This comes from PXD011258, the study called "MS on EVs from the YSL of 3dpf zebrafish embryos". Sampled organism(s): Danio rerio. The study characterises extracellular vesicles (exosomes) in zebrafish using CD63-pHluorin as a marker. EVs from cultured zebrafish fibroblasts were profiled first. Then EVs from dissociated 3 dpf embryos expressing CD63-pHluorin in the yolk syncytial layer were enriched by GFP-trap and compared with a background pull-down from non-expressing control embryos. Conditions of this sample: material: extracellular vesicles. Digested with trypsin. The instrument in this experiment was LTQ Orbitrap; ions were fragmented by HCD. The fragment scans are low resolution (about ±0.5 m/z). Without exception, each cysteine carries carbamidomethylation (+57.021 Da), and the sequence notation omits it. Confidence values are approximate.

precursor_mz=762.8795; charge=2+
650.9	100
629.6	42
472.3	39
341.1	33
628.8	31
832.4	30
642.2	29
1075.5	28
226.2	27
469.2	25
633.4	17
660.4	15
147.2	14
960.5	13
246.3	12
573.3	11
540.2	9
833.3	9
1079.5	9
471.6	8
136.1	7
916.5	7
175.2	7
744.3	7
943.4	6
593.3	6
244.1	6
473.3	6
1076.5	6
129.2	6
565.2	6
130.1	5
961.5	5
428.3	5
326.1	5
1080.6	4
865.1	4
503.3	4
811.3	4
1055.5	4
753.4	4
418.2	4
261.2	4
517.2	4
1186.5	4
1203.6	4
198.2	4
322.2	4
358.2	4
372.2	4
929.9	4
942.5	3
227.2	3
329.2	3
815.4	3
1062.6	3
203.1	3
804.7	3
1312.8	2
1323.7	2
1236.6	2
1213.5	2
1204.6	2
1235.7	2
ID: (pyro)-QLPQDQATSTPEVK
Match probability: 99%
Modifications: cyclisation to pyroglutamate on the N-terminus; Elemental formula: C65H105N17O25; Explained intensity: 49%; From protein: Apolipoprotein B-100 (apoba, A0A8N7T7N7); Protein positions: 440-453; Organism: Danio rerio; Stretches of unproven order: Q1-L2, A7-T8, P11-E12
Fragment assignments: 147.2: y(1) | 246.3: y(2) | 322.2: b(3) | 358.2: y(3)-NH3 | 372.2: y(7)-H2O++ | 472.3: y(4) | 473.3: y(4) 13C | 565.2: b(5) | 573.3: y(5) | 593.3: y(11)-H2O++ | 650.9: y(12)++ | 660.4: y(6) | 744.3: y(7)-NH3 | 815.4: y(8)-NH3 | 832.4: y(8) | 833.3: y(8) 13C | 942.5: y(9)-H2O | 943.4: y(9)-NH3 | 960.5: y(9) | 961.5: y(9) 13C | 1075.5: y(10) | 1076.5: y(10) 13C | 1186.5: y(11)-NH3 | 1203.6: y(11) | 1204.6: y(11) 13C